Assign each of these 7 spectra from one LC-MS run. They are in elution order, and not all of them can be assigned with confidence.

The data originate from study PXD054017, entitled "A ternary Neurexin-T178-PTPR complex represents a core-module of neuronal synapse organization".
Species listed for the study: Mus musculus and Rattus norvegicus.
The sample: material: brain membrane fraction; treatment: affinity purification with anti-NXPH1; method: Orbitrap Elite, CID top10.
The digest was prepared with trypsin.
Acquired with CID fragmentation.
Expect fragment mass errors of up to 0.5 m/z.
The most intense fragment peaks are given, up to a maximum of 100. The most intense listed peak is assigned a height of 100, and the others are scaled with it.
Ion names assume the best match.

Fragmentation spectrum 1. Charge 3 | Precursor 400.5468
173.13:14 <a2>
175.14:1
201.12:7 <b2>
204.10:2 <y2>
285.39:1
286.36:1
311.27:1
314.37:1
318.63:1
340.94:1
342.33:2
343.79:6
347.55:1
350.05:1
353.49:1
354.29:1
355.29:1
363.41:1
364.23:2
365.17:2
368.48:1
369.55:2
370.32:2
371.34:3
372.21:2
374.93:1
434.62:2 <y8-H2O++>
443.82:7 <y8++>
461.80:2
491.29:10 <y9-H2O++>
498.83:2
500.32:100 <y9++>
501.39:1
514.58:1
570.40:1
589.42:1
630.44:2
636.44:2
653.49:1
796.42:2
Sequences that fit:
  SIIIHTSEDGK	0.25
  QQ(+0.98)LEAGPEKAK	0.05

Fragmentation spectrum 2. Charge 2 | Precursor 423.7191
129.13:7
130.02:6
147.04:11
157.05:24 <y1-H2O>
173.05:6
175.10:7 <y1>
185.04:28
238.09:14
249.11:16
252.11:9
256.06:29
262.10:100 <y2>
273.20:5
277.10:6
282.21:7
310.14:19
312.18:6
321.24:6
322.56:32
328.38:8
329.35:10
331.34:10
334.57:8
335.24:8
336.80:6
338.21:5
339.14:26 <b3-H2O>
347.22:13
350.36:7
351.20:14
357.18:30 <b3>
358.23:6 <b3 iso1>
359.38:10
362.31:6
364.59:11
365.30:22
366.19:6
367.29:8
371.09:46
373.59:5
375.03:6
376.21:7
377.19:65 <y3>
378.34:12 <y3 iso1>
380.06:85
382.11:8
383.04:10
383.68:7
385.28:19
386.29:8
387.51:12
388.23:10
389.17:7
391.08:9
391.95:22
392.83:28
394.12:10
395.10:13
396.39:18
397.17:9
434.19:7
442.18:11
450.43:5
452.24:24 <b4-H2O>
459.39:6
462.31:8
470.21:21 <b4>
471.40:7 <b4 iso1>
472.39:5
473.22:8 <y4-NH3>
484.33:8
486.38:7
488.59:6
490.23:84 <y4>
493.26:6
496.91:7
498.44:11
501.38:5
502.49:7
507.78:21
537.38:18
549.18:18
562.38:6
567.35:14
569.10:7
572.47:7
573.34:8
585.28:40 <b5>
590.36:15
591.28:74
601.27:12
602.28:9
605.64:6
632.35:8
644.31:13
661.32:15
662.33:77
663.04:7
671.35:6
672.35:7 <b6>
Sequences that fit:
  QLDLS(+27.99)SR	0.85
  QLDLSS(+27.99)R	0.05
Share of listed intensity explained: 29% | Backbone bonds with an ion: 4 of 6 | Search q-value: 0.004

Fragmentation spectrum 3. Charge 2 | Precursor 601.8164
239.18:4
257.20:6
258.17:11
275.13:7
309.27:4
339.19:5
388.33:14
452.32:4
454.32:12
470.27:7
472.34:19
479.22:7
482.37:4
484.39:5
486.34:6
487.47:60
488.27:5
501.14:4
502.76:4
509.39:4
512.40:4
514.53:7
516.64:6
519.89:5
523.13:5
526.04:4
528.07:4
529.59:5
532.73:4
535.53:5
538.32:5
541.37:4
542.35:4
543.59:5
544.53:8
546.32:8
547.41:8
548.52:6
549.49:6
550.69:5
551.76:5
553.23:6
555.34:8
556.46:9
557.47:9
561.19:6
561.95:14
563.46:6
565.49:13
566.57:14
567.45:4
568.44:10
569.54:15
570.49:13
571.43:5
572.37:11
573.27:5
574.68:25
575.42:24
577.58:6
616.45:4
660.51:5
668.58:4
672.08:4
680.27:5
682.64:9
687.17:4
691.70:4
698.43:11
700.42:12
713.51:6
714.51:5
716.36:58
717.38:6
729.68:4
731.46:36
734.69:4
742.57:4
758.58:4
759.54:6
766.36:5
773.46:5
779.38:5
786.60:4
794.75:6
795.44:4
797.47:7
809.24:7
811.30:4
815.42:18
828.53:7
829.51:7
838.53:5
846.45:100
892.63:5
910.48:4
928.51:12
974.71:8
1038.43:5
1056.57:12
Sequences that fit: unknown

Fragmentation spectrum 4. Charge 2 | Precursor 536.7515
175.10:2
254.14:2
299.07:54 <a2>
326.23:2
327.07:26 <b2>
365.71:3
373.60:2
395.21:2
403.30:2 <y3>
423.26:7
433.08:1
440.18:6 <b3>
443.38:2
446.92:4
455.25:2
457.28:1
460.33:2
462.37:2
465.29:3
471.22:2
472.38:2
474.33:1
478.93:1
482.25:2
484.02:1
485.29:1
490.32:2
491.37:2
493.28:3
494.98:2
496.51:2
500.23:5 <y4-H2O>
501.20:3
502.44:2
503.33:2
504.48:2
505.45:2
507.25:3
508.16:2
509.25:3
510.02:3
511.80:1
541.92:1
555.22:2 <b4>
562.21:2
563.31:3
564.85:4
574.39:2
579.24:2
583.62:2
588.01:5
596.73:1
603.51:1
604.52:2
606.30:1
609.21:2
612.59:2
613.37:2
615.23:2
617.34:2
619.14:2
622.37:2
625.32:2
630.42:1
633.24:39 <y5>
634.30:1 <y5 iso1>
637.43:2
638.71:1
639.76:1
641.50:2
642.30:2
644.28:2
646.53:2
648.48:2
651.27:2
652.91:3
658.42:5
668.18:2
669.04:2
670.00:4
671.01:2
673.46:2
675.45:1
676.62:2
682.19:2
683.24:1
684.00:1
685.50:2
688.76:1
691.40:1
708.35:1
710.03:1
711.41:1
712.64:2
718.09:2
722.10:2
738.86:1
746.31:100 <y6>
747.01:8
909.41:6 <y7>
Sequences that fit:
  YYLDS(+27.99)LDR	0.85
Share of listed intensity explained: 56% | Backbone bonds with an ion: 5 of 7 | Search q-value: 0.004

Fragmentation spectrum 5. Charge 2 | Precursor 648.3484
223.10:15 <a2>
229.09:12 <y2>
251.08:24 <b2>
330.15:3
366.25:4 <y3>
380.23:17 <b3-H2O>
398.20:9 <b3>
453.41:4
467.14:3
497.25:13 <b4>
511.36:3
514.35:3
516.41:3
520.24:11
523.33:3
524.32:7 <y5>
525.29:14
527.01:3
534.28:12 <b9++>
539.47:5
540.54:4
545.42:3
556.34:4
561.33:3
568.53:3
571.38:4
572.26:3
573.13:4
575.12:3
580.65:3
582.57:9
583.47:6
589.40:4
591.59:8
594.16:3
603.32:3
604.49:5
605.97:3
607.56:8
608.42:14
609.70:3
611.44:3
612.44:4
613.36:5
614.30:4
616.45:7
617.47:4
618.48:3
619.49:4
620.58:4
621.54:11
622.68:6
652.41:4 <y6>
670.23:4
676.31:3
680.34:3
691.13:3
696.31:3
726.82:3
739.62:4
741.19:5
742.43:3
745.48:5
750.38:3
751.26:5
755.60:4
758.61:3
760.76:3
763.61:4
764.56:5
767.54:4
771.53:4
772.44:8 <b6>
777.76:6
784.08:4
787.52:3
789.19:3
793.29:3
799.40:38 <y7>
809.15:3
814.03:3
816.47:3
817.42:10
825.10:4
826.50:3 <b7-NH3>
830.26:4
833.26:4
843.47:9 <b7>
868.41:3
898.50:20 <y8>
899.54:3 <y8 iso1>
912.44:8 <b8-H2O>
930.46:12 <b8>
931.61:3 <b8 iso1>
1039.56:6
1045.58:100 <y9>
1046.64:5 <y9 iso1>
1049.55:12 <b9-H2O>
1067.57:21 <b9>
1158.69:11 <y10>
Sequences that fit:
  HIFVFQASHPL	0.99
Share of listed intensity explained: 52% | Backbone bonds with an ion: 9 of 10 | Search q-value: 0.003

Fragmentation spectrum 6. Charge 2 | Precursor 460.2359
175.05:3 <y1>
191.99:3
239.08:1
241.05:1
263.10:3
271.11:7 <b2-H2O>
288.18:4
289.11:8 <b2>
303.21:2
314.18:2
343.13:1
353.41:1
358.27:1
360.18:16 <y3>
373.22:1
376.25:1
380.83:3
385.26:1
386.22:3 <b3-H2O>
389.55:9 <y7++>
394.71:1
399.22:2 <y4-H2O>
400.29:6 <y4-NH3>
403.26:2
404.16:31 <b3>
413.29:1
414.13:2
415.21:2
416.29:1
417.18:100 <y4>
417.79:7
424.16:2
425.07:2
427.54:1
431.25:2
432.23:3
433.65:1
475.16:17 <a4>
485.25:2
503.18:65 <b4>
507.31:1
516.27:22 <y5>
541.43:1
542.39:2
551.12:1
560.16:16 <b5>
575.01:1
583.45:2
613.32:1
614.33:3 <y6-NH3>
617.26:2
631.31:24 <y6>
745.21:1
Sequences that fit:
  (+27.99)-LFDVGGQR	0.90
Share of listed intensity explained: 83% | Backbone bonds with an ion: 6 of 7 | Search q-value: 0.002

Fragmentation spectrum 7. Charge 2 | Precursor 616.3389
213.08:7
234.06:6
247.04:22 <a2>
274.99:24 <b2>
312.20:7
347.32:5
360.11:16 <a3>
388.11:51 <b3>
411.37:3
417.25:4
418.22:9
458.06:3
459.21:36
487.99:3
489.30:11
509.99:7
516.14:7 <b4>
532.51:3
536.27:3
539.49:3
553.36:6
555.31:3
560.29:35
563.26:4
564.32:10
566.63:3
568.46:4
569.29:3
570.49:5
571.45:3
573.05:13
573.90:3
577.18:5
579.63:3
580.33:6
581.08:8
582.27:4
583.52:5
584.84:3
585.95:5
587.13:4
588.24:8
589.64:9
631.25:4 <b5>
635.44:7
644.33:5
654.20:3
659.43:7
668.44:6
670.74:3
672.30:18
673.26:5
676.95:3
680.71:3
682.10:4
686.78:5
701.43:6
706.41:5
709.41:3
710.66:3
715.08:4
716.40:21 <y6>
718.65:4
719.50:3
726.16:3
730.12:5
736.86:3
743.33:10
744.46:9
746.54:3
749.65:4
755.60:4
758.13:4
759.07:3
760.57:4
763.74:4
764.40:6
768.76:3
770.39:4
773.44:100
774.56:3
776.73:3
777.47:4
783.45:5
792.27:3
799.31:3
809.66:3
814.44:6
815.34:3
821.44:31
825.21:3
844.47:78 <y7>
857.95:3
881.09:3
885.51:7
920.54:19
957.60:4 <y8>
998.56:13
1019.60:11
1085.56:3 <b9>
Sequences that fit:
  (+27.99)-MDLKDINVKK	0.70